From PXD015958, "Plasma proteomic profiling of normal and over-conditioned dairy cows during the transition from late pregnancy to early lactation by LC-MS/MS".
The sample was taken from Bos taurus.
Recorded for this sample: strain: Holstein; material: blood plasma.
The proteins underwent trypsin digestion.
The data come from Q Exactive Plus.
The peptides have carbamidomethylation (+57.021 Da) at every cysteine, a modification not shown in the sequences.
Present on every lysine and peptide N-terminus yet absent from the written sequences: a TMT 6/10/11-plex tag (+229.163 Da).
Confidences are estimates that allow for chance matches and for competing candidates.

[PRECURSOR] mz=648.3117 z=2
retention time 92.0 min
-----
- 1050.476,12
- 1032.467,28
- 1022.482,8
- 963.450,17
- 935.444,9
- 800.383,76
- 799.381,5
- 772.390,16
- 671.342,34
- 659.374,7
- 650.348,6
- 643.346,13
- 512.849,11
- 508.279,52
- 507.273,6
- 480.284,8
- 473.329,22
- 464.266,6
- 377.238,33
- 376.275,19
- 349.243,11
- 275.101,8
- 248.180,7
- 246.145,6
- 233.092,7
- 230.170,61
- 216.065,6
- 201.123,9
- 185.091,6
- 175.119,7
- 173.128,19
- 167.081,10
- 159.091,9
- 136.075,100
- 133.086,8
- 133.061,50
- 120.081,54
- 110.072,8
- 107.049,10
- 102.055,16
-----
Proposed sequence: FMYEYSIN, probability 0.99
Modifications: only the fixed ones
Molecular formula: C58[13C]4H87N10[15N]O17S
Monoisotopic mass: 1294.6107 Da
Backbone bonds with an ion: 7 of 7
Observed mass: 1294.609 Da
Termini: one end was not made by the enzyme
Interpreted peaks:
136.075	imm(Y)
800.383	b4
230.170	intact tag
120.081	imm(F)
508.279	b2
133.061	y1
671.342	b3
377.238	b1
1032.467	b6-18
173.128	internal SI-28
963.450	b5
102.055	imm(E)
772.390	a4
643.346	a3
1050.476	b6
349.243	a1
201.123	internal SI
1022.482	a6
480.284	a2
246.145	y2